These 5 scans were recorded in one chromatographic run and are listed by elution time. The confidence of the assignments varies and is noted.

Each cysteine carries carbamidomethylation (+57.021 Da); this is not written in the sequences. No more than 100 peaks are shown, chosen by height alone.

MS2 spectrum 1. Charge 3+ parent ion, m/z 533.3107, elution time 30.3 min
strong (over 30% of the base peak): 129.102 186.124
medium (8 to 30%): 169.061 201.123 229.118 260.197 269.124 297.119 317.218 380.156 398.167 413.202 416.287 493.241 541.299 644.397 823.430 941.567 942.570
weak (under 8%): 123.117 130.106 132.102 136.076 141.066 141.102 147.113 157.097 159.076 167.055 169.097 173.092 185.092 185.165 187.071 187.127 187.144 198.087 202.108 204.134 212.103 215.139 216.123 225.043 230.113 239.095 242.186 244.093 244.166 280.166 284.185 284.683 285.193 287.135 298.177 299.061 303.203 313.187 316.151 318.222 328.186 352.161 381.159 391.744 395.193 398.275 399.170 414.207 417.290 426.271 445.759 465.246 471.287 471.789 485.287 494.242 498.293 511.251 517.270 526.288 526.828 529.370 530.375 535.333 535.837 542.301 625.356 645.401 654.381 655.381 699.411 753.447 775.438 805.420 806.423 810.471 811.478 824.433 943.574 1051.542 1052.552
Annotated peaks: 132.102 [y1]; 159.076 [a2]; 169.061 [b2-H2O]; 187.071 [b2]; 212.103 [int. GAT-H2O]; 230.113 [int. GAT]; 242.186 [y2-H2O]; 244.093 [b3]; 260.197 [y2]; 280.166 [int. PSI-H2O]; 285.193 [int. VGK]; 287.135 [int. GGAT]; 297.119 [b4-H2O]; 298.177 [int. PSI]; 313.187 [int. KPS]; 316.151 [int. SID]; 317.218 [y3]; 318.222 [y3+i]; 328.186 [int. DLV]; 398.167 [b5-H2O]; 398.275 [y4-H2O]; 399.170 [b5-H2O+i]; 413.202 [int. PSID]; 414.207 [int. PSID+i]; 416.287 [y4]; 417.290 [y4+i]; 426.271 [int. LKPS]; 471.287 [y9^2]; 471.789 [y9^2+i]; 511.251 [b6-H2O]; 526.288 [int. PSIDL]; 529.370 [y5]; 530.375 [y5+i]; 535.333 [y10^2]; 535.837 [y10^2+i]; 625.356 [int. PSIDLV]; 644.397 [y6]; 645.401 [y6+i]; 823.430 [b9-H2O]; 824.433 [b9-H2O+i]; 941.567 [y9]; 942.570 [y9+i]; 943.574 [y9+2i]; 1051.542 [b11-H2O]; 1052.552 [b11-H2O+i]
Call: EGGATLKPSIDLVGKI
Confidence: 99%
PTMs: none
Precursor mass error: +1.0 ppm
Matched intensity: 42%
Bonds covered: 10 of 15

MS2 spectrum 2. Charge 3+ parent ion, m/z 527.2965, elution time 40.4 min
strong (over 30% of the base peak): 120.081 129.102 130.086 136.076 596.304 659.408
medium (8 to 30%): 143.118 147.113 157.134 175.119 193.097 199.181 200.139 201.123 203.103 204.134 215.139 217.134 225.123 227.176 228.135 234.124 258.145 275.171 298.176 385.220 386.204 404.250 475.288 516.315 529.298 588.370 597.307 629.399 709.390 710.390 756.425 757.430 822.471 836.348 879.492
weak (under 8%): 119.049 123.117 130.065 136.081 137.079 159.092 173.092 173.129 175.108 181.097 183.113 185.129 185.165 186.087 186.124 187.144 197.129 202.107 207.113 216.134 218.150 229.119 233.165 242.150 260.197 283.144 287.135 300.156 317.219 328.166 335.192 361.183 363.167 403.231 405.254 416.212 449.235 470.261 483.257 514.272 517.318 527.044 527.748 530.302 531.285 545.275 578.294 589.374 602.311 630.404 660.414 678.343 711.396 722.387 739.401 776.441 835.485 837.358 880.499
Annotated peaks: 129.102 [y1-H2O]; 130.086 [y1-NH3]; 136.076 [immonium Y]; 137.079 [immonium Y+i]; 147.113 [y1]; 175.108 [a2]; 186.124 [y2-H2O]; 203.103 [b2]; 204.134 [y2]; 258.145 [int. SLG]; 287.135 [int. TAN]; 298.176 [b3-H2O]; 317.219 [y3]; 386.204 [int. TANV]; 403.231 [y8-NH3^2]; 404.250 [y4]; 405.254 [y4+i]; 470.261 [b5-H2O]; 475.288 [y5]; 588.370 [y6]; 589.374 [y6+i]; 602.311 [b6]; 659.408 [y7]; 660.414 [y7+i]; 822.471 [y8]; 879.492 [y9]; 880.499 [y9+i]
Call: TTITANVGYALASLGK
Confidence: 99%
PTMs: none
Precursor mass error: +3.8 ppm
Matched intensity: 43%
Bonds covered: 11 of 15

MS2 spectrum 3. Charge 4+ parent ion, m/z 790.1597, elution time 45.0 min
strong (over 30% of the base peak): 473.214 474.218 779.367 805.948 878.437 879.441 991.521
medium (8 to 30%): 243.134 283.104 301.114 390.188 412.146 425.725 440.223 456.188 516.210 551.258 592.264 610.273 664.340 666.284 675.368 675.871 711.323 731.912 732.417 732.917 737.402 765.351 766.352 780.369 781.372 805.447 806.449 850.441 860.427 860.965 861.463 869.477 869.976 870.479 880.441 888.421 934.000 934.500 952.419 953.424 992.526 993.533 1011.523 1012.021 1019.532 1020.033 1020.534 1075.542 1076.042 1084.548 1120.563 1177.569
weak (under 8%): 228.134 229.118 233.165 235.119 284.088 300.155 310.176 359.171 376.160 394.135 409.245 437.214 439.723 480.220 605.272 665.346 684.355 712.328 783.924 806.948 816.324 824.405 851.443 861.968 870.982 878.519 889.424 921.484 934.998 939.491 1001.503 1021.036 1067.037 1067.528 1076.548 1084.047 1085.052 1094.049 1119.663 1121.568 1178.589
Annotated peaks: -
Call: unidentified

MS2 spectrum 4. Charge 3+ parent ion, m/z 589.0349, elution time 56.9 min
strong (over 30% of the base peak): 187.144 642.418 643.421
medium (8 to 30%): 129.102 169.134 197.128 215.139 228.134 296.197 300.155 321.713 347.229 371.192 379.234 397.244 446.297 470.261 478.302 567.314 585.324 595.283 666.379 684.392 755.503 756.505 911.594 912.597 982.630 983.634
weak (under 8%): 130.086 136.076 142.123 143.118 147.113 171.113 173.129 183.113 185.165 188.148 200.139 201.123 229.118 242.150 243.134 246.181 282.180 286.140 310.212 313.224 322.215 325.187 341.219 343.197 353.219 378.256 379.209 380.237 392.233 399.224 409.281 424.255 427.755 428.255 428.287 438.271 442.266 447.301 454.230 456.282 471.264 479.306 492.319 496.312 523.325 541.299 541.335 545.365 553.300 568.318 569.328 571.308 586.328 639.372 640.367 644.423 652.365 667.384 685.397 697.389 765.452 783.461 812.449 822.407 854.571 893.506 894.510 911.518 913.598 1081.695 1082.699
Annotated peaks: 129.102 [y1-H2O]; 130.086 [y1-NH3]; 143.118 [int. GL-CO]; 147.113 [y1]; 171.113 [int. GL]; 173.129 [int. VT-CO]; 183.113 [int. VT-H2O]; 187.144 [a2]; 188.148 [a2+i]; 197.128 [b2-H2O]; 201.123 [int. VT]; 215.139 [b2]; 228.134 [int. VAG]; 229.118 [int. EV]; 242.150 [int. IAG]; 243.134 [int. LE]; 246.181 [y2]; 296.197 [int. PVV]; 300.155 [int. GLE]; 310.212 [int. VLP]; 321.713 [y6^2]; 322.215 [y6^2+i]; 325.187 [b4-H2O]; 341.219 [int. AGVL]; 343.197 [b4]; 347.229 [y3]; 371.192 [int. AGLE]; 378.256 [y7^2]; 397.244 [int. PVVT]; 399.224 [int. GLEV]; 409.281 [int. VLPV]; 428.287 [y4-H2O]; 438.271 [b5-H2O]; 446.297 [y4]; 447.301 [y4+i]; 456.282 [b5]; 496.312 [int. PVVTV]; 545.365 [y5]; 567.314 [b6-H2O]; 568.318 [b6-H2O+i]; 585.324 [b6]; 586.328 [b6+i]; 642.418 [y6]; 643.421 [y6+i]; 644.423 [y6+2i]; 666.379 [b7-H2O]; 667.384 [b7-H2O+i]; 684.392 [b7]; 685.397 [b7+i]; 755.503 [y7]; 756.505 [y7+i]; 765.452 [b8-H2O]; 783.461 [b8]; 854.571 [y8]; 893.506 [b10-H2O]; 894.510 [b10-H2O+i]; 911.518 [b10]; 911.594 [y9]; 912.597 [y9+i]; 913.598 [y9+2i]; 982.630 [y10]; 983.634 [y10+i]; 1081.695 [y11]; 1082.699 [y11+i]
Call: TIAGLEVVAGVLPVVTVK
Confidence: 99%
PTMs: none
Precursor mass error: +3.8 ppm
Matched intensity: 80%
Bonds covered: 15 of 17

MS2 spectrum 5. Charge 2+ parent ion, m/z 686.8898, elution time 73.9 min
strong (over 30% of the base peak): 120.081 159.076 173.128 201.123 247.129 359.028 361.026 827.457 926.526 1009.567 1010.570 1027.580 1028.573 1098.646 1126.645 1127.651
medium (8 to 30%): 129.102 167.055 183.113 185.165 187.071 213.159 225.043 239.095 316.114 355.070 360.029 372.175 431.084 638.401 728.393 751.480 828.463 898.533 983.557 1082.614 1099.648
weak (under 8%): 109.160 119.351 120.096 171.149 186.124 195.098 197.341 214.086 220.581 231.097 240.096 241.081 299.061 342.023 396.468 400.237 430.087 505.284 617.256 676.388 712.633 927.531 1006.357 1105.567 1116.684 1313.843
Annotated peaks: -
Call: no peptide assigned

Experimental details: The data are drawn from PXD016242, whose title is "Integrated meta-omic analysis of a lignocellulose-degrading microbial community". Sample conditions: organism: SEM1b microbial consortium (Ruminiclostridium thermocellum, Coprothermobacter proteolyticus, Methanothermobacter thermautotrophicus and others); material: cells from culture; medium: spruce cellulose medium; time: 13 h. The peptides come from proteins digested with trypsin. Mass spectrometer: Q Exactive. Fragmentation method: HCD.